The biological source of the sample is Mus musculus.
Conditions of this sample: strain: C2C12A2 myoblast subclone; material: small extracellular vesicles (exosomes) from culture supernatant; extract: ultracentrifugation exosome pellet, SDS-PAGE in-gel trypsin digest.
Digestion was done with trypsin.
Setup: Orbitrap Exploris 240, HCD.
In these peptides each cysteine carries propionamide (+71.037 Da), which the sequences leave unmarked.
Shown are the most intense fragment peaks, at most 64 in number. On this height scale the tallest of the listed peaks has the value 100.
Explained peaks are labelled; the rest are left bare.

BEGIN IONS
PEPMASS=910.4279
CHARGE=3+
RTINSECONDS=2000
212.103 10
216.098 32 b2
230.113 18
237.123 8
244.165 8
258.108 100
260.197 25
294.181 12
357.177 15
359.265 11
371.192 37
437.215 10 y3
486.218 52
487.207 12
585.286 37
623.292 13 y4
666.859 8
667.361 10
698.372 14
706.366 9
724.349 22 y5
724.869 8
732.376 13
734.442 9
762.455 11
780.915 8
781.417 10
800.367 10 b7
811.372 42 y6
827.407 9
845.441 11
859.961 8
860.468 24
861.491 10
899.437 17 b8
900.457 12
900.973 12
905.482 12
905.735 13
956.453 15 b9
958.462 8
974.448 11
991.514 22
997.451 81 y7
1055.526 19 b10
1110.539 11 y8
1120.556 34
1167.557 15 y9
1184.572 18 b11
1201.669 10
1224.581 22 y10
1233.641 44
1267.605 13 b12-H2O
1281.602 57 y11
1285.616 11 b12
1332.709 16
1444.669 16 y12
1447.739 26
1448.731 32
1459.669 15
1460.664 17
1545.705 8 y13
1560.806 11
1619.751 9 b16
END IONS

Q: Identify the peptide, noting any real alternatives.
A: SQVGYHQVGVETYGGGIWSTWFDR (very high, 99%)